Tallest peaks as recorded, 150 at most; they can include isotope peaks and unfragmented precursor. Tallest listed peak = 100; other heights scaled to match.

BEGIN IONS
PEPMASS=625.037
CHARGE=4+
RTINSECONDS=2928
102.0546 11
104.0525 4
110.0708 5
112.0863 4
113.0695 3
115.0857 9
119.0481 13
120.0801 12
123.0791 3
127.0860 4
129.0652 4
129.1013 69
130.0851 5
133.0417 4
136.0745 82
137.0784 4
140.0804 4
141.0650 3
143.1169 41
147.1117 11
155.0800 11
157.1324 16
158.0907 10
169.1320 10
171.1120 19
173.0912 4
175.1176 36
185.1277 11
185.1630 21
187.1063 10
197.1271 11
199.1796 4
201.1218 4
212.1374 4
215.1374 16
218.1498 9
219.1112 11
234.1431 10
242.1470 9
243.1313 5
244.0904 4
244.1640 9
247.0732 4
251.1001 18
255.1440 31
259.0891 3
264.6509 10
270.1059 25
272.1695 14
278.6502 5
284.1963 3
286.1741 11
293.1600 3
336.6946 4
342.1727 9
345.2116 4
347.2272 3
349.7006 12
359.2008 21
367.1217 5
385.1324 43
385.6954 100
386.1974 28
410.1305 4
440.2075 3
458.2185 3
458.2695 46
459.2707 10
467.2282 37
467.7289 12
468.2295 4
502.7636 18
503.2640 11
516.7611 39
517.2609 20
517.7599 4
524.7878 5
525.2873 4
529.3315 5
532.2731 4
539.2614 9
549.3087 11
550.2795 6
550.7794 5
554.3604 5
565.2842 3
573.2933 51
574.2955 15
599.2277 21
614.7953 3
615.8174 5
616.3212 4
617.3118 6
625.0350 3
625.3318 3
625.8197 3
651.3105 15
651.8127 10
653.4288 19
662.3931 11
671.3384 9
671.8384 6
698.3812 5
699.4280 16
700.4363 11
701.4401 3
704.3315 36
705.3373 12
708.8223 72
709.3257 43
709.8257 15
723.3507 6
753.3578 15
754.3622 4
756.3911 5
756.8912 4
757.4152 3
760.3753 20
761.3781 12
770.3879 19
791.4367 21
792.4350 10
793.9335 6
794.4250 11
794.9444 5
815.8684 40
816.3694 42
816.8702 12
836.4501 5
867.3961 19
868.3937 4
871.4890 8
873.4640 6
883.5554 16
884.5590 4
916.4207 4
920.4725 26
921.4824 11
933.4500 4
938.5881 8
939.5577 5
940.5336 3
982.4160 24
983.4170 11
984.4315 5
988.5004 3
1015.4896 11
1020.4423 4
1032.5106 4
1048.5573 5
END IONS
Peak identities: 102.0546 immonium E | 104.0525 immonium M | 112.0863 immonium R-17 | 127.0860 int(PG-28) | 136.0745 immonium Y | 137.0784 immonium Y M+1 | 155.0800 int(PG) | 158.0907 y1-17 | 169.1320 int(VP-28) | 175.1176 y1 | 187.1063 int(VS) | 197.1271 int(VP) | 244.0904 int(GGE) | 247.0732 int(MD) | 255.1440 y2-17 | 270.1059 int(PGD) | 272.1695 y2 | 278.6502 b5(2+) | 342.1727 y3-17 | 359.2008 y3 | 385.1324 int(PGDD) | 385.6954 b7(2+) | 386.1974 b7(2+) M+1 | 458.2185 b8-18(2+) | 458.2695 y4 | 459.2707 y4 M+1 | 467.2282 b8(2+) | 467.7289 b8(2+) M+1 | 468.2295 b8(2+) M+2 | 516.7611 b9(2+) | 517.2609 b9(2+) M+1 | 517.7599 b9(2+) M+2 | 539.2614 b5-17 | 565.2842 b10(2+) | 573.2933 y5 | 574.2955 y5 M+1 | 599.2277 int(PGDDVD) | 625.0350 parent(4+) | 651.3105 b12(2+) | 651.8127 b12(2+) M+1 | 704.3315 y6 | 705.3373 y6 M+1 | 708.8223 b13(2+) | 709.3257 b13(2+) M+1 | 709.8257 b13(2+) M+2 | 753.3578 b7-17 | 754.3622 b7-17 M+1 | 770.3879 b7 | 815.8684 b15(2+) | 816.3694 b15(2+) M+1 | 816.8702 b15(2+) M+2 | 867.3961 y7 | 868.3937 y7 M+1 | 916.4207 b8-17 | 933.4500 b8 | 982.4160 y8 | 983.4170 y8 M+1 | 1015.4896 b9-17 | 1020.4423 b18(2+) | 1032.5106 b9
Candidates, best first: {"RRGGEVDYVPGDDVDYMDVSPR": "99%"}
Mods: none
Theoretical neutral mass: 2496.1340 Da
Share of listed intensity explained: 59%
Order not fixed by the main ion series: R1-E5, V6-D7, G11-D12
Likely co-fragmented peptide: EAKEELFNLR, 2+, precursor 624.83. Ions: 549.3087 y4 | 662.3931 y5 | 791.4367 y6 | 920.4725 y7

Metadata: Species of origin: Streptomyces coelicolor A3(2). Protein digestion was performed with trypsin. Precursors were fragmented using HCD; instrument: Q Exactive.